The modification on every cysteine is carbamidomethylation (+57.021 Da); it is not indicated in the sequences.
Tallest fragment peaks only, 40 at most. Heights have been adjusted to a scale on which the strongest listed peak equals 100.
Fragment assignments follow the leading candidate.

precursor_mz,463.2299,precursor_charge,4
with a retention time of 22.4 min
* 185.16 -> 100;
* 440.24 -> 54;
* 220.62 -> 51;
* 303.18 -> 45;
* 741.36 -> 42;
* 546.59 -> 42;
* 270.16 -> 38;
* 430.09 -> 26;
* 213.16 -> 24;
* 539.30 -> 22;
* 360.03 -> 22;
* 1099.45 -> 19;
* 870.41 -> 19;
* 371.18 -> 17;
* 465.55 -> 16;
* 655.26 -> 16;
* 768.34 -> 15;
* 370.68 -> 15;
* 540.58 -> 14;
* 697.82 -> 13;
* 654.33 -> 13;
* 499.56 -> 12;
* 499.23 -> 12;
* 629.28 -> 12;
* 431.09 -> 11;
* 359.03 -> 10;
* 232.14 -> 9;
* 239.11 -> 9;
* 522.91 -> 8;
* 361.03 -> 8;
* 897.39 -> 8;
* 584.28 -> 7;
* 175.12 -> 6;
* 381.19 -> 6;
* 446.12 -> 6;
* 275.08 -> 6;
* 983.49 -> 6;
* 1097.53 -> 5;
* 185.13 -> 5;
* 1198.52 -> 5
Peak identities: 175.12 -> y1; 232.14 -> y2; 303.18 -> y3; 440.24 -> y4; 220.62 -> y4^2; 539.30 -> y5; 270.16 -> y5^2; 654.33 -> y6; 741.36 -> y7; 371.18 -> y7^2; 870.41 -> y8; 983.49 -> y9; 1097.53 -> y10; 629.28 -> y11^2; 697.82 -> y12^2; 465.55 -> y12^3; 499.23 -> y13^3; 522.91 -> y14^3; 546.59 -> y15^3; 584.28 -> y16^3; 213.16 -> b2; 185.16 -> a2; 185.13 -> internal IA; 239.11 -> internal TH; 275.08 -> internal CN; 381.19 -> internal AATH; 499.56 -> y13^3+i
Match: VIAATHCNLESDVHAGR
Reliability: 0.99
Modifications: only the fixed ones; Calculated monoisotopic mass: 1848.8901 Da; Mass error: +0.2 ppm; Explained intensity: 77%; Bond coverage: 16 of 16; Species: Cupriavidus necator; Precursor neutral mass: 1848.890 Da

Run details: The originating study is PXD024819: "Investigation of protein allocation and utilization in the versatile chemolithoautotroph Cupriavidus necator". Sample: Cupriavidus necator H16. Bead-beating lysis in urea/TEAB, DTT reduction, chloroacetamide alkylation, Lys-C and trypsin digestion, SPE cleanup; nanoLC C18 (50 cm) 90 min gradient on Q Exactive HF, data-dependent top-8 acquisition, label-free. Recorded for this sample: strain: H16 (DSM 428); genome: GCA_000009285.2; material: whole cells; setting: chemostat steady state; medium: minimal medium, ammonium limitation (fructose carbon source); dilution rate: 0.20 per hour. The sample was digested using trypsin. Spectra were acquired by HCD fragmentation; the instrument was Q Exactive HF.